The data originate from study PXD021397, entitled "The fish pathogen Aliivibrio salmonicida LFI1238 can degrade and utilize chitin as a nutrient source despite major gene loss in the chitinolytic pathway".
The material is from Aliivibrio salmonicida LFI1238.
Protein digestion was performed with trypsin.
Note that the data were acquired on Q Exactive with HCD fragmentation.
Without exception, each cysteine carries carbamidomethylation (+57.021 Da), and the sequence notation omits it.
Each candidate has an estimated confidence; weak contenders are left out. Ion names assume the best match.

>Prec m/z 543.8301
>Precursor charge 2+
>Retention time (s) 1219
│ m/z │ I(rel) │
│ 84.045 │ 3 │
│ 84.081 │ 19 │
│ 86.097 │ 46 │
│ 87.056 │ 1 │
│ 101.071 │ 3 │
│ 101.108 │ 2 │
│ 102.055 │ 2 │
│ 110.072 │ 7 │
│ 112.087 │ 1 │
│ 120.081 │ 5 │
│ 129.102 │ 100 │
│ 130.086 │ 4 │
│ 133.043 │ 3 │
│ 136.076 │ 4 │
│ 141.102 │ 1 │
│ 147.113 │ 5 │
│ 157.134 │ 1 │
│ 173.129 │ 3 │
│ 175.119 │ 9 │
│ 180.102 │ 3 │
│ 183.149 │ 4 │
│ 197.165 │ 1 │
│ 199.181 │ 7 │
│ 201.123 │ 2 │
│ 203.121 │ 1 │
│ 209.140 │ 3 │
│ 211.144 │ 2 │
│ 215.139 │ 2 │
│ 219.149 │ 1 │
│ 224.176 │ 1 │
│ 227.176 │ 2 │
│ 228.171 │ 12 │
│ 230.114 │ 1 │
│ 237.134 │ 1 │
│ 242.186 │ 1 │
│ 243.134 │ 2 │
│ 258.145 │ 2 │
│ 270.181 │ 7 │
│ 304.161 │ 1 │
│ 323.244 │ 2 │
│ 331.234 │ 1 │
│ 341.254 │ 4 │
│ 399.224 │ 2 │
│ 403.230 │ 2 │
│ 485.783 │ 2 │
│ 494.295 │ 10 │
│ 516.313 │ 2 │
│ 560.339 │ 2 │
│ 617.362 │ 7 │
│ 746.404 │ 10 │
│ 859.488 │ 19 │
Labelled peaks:
y1 175.119
y2 304.161
y3 403.230
y4 516.313
y5 617.362
y6 746.404
y7 859.488
y8 2+ 494.295
b2 228.171
b3 341.254
y8-NH3 2+ 485.783
b2-NH3 211.144
b3-H2O 323.244
Imm-E-H2O 84.045
Imm-K-NH3 84.081
Imm-L/I 86.097
Imm-K 101.108
Imm-E 102.055
Imm-R-NH3 112.087
Best match: VKLETLVER
Confidence: very strong, 99%
Modified residues: none; Formula: C48H87N13O15; Calculated monoisotopic mass: 1085.6445 Da; Mass error: +1.1 ppm; Bonds covered: 8 of 8; Species: Aliivibrio salmonicida; Observed mass: 1085.646 Da; Residues whose order the peaks leave open: none